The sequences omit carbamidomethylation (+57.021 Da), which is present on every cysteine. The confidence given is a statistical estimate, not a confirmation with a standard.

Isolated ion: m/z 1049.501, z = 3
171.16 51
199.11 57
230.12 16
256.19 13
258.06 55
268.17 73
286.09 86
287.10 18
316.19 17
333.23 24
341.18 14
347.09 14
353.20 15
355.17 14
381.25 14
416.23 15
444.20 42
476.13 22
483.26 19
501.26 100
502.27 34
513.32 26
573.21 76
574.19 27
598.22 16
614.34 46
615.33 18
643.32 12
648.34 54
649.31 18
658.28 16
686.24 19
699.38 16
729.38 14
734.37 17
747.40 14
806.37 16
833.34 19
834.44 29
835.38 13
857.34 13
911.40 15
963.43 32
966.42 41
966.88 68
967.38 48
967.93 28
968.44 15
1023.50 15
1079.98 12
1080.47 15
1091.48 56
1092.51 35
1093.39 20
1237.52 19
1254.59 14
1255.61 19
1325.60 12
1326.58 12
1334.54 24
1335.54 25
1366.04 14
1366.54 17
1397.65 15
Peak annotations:
- a2+, 171.16
- b2+, 199.11
- a3+, 258.06
- b3-H2O+, 268.17
- b3+, 286.09
- y3-NH3+, 316.19
- y3+, 333.23
- y5-H2O+, 483.26
- y5+, 501.26
- y5+ isotope, 502.27
- y6+, 648.34
- y6+ isotope, 649.31
- y7-H2O+, 729.38
- y7+, 747.40
- y8+, 834.44
- y8+ isotope, 835.38
- b15++, 911.40
- y9+, 963.43
- y19++, 1079.98
- y10+, 1091.48
- y21++ or y11-NH3+, 1237.52
- y11+, 1254.59
- y12+, 1325.60
- y12+ isotope, 1326.58
- y23++, 1366.04
Interpretation: VVSMPCWELFEEQDAAYKESVFPASVK (prob. 99%)
Molecular formula: C143H212N32O44S2
Share of listed intensity explained: 48%
Cleavages seen: 13 of 26
From protein: Transketolase (Tery_0450, Q119B5)
Residues: 588-614
Organism: Trichodesmium erythraeum
Measured neutral mass: 3145.481 Da
Order not shown by the fragments: P5-E8, L9-A15, P23-A24, S25-K27

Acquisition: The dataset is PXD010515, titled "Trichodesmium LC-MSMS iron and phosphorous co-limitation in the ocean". This sample is of Trichodesmium erythraeum IMS101 origin. Experimental condition: strain: IMS101. The proteins were cleaved with trypsin. Measured on Orbitrap Fusion. Expect fragment mass errors of up to 0.5 m/z.